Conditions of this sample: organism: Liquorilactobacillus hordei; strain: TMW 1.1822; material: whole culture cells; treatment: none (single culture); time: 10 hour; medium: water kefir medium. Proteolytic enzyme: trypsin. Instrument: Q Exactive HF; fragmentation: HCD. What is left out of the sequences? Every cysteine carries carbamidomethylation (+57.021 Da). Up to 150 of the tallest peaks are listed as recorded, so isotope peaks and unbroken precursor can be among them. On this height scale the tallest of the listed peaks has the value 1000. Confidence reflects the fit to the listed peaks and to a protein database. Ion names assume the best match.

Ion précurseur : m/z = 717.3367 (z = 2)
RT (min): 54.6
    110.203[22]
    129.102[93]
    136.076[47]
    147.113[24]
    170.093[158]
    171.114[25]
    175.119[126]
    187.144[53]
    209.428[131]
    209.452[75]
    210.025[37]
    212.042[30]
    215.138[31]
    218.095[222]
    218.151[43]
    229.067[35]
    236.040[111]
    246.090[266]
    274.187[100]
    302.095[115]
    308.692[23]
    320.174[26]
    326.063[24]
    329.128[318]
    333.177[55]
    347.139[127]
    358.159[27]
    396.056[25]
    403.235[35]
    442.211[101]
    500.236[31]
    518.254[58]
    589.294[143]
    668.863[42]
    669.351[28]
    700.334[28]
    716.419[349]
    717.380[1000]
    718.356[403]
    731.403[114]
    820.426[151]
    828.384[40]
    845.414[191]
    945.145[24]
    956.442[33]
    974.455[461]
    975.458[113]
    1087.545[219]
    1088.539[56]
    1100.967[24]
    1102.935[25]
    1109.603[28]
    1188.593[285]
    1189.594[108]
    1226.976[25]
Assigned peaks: y1 175.119, internal-TI-CO 187.144, internal-TI 215.138, a2 218.095, b2-NH3 229.067, b2 246.090, y2 274.187, b3-H2O 329.128, b3 347.139, y3 403.235, b4-H2O 442.211, y4 518.254, y5 589.294, y6-NH3 700.334, y7-NH3 828.384, y7 845.414, y8-H2O 956.442, y8 974.455, y8 iso1 975.458, y9 1087.545, y9 iso1 1088.539, y10 1188.593, y10 iso1 1189.594
Possible sequences: {"NMTIEQQADEVR": 0.99}
Molecular formula: C57H96N18O23S
Monoisotopic mass: 1432.6616 Da
Error: -1.9 ppm
Share of listed intensity explained: 49%
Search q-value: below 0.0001
From protein: Inosine-5'-monophosphate dehydrogenase (guaB, A0A3Q8CZ81)
Species: Liquorilactobacillus hordei